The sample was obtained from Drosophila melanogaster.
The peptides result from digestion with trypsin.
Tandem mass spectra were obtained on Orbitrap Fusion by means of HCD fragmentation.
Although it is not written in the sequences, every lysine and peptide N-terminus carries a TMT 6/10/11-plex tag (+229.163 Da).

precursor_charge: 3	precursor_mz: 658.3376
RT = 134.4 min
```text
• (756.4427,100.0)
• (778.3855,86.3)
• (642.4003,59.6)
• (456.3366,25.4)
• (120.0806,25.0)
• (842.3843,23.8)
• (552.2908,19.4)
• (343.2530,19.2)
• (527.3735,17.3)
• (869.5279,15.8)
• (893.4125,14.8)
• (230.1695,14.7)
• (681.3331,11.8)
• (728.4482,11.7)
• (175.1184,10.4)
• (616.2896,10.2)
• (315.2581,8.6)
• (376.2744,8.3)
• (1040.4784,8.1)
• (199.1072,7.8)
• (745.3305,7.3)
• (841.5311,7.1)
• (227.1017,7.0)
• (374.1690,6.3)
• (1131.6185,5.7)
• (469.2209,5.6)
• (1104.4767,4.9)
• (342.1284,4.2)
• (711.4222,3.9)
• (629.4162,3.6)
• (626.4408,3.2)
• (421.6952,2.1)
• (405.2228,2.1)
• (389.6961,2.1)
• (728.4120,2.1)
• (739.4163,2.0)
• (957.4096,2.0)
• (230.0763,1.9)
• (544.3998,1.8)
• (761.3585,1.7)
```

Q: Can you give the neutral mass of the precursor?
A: 1971.991 Da [(m/z − 1.00728) × 3].

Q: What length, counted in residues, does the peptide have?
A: It has 14 residues.

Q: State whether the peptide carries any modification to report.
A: Yes, it has oxidation on M13.

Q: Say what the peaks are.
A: 175.1184: y1; 469.2209: y3; 616.2896: y4; 745.3305: y5; 842.3843: y6; 421.6952: y6^2; 957.4096: y7; 1104.4767: y8; 343.2530: b1; 456.3366: b2; 527.3735: b3; 642.4003: b4; 756.4427: b5; 869.5279: b6; 1131.6185: b8; 405.2228: y3-CH4SO; 552.2908: y4-CH4SO; 681.3331: y5-CH4SO; 778.3855: y6-CH4SO; 389.6961: y6-CH4SO^2; 893.4125: y7-CH4SO; 1040.4784: y8-CH4SO; 739.4163: b5-NH3; 315.2581: a1; 728.4482: a5; 841.5311: a6; 199.1072: int. PE-CO; 227.1017: int. PE; 230.0763: int. DN; 342.1284: int. DPE; 374.1690: int. PEF; 120.0806: Imm-F; 230.1695: whole tag

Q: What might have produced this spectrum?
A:
#1 IIADNIFDPEFFM[Oxidation]R (prob. 99%)

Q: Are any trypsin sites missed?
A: Missed cleavages: none.

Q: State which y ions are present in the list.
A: y1, y3, y4, y5, y6, y7 and y8.

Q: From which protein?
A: Acyl-CoA synthetase X3 (Acsx3, Q9VDU1), residues 253 to 266.

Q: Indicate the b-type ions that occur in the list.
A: b1, b2, b3, b4, b5, b6 and b8.